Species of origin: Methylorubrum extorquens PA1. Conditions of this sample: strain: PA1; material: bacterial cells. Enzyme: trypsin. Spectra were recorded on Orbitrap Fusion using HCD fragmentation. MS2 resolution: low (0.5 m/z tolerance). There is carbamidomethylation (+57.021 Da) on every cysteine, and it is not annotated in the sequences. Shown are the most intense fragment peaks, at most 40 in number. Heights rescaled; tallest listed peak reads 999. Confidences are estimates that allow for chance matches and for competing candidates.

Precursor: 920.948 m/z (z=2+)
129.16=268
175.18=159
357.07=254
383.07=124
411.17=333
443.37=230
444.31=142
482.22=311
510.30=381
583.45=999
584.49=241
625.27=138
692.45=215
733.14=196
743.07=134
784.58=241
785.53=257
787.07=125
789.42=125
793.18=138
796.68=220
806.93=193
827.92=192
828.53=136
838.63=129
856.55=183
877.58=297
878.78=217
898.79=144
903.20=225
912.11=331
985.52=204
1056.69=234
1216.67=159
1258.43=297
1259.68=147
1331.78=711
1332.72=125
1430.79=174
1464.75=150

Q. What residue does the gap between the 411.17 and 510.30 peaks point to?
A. gap=99.13; residue=valine (V); residue mass=99.07

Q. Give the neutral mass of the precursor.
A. By the relation M = (m/z − 1.00728) × 2, M is 1839.881 Da.

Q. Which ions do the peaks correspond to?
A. {"175.18": "y(1) +R", "583.45": "y(5)", "785.53": "y(7) +SD", "898.79": "y(8) +L", "985.52": "y(9) +S", "1056.69": "y(10) +A", "1216.67": "y(11) +C", "1331.78": "y(12) +D", "1430.79": "y(13) +V", "827.92": "y(15)++ +SH", "411.17": "b(4)", "510.30": "b(5) +V", "625.27": "b(6) +D", "856.55": "b(8) +CA", "1258.43": "b(12)", "482.22": "a(5)", "784.58": "y(14)++ or b(15)++", "912.11": "parent-H2O++", "584.49": "y(5) M+1", "1332.72": "y(12) M+1"}

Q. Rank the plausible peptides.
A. GESHVDCASLSDPVLVR (confidence 0.99)

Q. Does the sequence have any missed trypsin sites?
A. It has none.